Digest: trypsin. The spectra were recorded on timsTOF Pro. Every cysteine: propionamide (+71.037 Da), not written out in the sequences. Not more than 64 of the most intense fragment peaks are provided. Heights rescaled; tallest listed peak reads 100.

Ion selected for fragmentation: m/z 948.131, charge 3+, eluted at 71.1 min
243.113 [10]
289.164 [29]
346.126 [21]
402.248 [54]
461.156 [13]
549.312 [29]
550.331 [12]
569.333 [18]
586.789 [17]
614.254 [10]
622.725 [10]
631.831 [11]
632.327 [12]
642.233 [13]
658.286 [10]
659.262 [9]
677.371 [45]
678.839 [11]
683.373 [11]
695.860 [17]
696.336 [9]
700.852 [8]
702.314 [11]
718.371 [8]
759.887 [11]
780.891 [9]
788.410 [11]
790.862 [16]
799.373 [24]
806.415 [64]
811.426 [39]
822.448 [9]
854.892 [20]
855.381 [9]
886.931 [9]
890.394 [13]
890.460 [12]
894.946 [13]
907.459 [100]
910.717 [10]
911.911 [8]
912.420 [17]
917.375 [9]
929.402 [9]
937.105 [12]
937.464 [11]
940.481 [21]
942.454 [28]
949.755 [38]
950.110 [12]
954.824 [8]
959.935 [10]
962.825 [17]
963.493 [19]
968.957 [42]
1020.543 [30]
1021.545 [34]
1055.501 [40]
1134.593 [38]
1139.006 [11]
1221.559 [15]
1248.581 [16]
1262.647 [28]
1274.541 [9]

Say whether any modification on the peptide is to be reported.
Nope.

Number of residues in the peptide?
A total of 25 residues.

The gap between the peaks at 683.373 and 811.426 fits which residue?
The gap is 128.053, which matches glutamine (Q), residue mass 128.059.

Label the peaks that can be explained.
y2+ 289.164, y3+ 402.248, y4+ 549.312, y5+ 677.371, y6+ 806.415, y7+ 907.459, y8+ 1020.543, y9+ 1134.593, y10+ 1262.647, y10++ 631.831, y11++ 695.860, y12++ 759.887, b6+ 569.333, b7+ 683.373, b8+ 811.426, b9+ 940.481, b10+ 1055.501, y6-H2O+ 788.410, parent-NH3+++ 942.454, y10++ M+1 632.327, y8+ M+1 1021.545

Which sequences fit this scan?
LLEGGVNQEDGPDQQQNLTEQFLNR
Probability: 99%

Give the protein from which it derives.
WD repeat-containing protein 47 (WDR47, O94967), residues 454 to 478.